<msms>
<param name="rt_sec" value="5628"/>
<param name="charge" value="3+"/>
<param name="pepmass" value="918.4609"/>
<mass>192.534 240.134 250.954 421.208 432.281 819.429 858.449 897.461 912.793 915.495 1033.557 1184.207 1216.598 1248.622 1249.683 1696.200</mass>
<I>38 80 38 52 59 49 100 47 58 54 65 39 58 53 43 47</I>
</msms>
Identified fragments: y7 at 819.429, y9 +LT at 1033.557, y15++ at 858.449, y21++ at 1248.622, b3 +EKY at 421.208, b2-H2O at 240.134, precursor-NH3+++ at 912.793
Call: EKYDELM[+15.9949]LPENVDKLTFSSTHLK, weak
Measured neutral mass: 2752.361 Da

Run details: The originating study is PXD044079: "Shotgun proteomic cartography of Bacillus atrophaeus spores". The sample was prepared from Bacillus atrophaeus ATCC 9372. Sample details: strain: ATCC 9372; material: spores; extract: SDS-PAGE single band, trypsin digest. The proteins had been digested by trypsin. What were the spectra measured on? Q Exactive HF.